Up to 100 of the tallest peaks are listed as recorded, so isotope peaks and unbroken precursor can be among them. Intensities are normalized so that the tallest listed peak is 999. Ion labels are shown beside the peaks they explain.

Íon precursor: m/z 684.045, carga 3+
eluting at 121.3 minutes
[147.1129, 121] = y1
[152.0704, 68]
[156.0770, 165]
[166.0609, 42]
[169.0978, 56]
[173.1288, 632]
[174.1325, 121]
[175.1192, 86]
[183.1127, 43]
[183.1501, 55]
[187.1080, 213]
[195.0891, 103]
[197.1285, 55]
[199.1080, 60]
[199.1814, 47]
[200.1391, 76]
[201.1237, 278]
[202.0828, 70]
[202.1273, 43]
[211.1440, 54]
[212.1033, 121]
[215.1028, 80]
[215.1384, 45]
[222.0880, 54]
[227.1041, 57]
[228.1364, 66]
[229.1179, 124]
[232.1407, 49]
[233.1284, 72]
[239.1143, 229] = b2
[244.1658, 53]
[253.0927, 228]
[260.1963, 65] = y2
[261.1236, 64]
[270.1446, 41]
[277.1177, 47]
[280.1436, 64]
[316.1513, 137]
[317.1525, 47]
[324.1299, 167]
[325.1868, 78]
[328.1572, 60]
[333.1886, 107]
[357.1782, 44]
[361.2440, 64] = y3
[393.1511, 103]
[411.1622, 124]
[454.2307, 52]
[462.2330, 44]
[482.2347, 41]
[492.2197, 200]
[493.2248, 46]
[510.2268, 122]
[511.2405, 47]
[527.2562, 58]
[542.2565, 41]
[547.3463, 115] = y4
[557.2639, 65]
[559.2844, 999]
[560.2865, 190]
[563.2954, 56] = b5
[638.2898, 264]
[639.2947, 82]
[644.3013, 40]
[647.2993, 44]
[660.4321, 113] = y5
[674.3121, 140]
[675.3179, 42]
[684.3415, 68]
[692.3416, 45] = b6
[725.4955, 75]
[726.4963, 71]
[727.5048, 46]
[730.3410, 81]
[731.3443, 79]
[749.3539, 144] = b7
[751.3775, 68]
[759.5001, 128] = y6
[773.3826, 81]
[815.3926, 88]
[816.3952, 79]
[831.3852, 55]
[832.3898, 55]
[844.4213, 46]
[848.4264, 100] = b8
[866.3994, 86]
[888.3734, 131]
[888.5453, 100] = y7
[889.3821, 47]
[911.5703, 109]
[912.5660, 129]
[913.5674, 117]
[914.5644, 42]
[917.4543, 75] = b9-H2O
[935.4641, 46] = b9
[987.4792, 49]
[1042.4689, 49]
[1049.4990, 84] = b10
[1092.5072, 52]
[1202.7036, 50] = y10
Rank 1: THPNIEGVSNLEVIK(+58.01)TLK (confidence 0.75)

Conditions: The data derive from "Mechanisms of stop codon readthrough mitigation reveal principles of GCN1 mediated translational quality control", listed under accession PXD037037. The study covers Caenorhabditis elegans and Homo sapiens. The enzyme used for digestion was trypsin. Peptides were fragmented with HCD and the spectra were recorded on Q Exactive HF.